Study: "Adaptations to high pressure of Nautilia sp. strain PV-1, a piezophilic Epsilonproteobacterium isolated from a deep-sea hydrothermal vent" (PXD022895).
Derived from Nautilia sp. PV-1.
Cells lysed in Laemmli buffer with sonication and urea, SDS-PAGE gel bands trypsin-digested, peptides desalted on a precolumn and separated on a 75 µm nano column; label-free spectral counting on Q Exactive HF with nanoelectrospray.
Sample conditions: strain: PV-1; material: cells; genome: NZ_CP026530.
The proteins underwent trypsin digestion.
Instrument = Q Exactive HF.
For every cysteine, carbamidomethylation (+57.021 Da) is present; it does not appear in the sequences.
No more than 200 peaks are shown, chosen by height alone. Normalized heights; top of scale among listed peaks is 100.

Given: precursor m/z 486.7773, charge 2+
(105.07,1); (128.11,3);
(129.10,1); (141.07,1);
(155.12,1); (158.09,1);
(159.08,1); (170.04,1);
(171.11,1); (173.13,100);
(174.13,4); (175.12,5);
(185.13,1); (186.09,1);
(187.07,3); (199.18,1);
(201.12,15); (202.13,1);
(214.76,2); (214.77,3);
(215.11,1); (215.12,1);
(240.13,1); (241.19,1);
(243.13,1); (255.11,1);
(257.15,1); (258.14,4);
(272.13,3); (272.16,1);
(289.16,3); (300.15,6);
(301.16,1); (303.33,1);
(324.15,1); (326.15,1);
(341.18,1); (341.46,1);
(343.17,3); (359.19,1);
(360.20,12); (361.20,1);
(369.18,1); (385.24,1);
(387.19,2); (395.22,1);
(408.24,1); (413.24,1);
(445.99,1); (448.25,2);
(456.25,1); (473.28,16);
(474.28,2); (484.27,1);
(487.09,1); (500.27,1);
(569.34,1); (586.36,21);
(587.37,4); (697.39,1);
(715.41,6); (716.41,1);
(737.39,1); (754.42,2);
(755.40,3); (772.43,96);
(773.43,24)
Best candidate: SIGELLANR
Match confidence: firm
PTMs: none | Explained intensity: 94% | Bonds covered: 7 of 8 | Source protein: DNA-directed RNA polymerase subunit beta (rpoB, B9L7J6) | Position in protein: 466-474 | Neutral mass: 971.540 Da | Residues the ladder does not order: S1-I2
Labelled peaks: 173.13 a2 | 772.43 y7 | 773.43 y7 isotope | 586.36 y5 | 473.28 y4 | 201.12 b2 | 360.20 y3 | 715.41 y6 | 300.15 internal-IGE | 175.12 y1 | 258.14 b3 | 587.37 y5 isotope | 174.13 a2 isotope | 187.07 internal-GE | 755.40 y7-NH3 | 343.17 y3-NH3 | 272.13 y2-NH3 | 289.16 y2 | 754.42 y7-H2O | 474.28 y4 isotope | 387.19 b4 | 369.18 b4-H2O | 361.20 y3 isotope | 159.08 internal-GE-CO | 716.41 y6 isotope | 569.34 y5-NH3 | 243.13 internal-EL | 359.19 a4 | 456.25 y4-NH3 | 171.11 internal-IG | 240.13 b3-H2O | 413.24 internal-IGEL | 500.27 b5 | 158.09 y1-NH3 | 697.39 y6-H2O | 202.13 b2 isotope | 301.16 internal-IGE isotope | 186.09 internal-AN | 185.13 internal-LA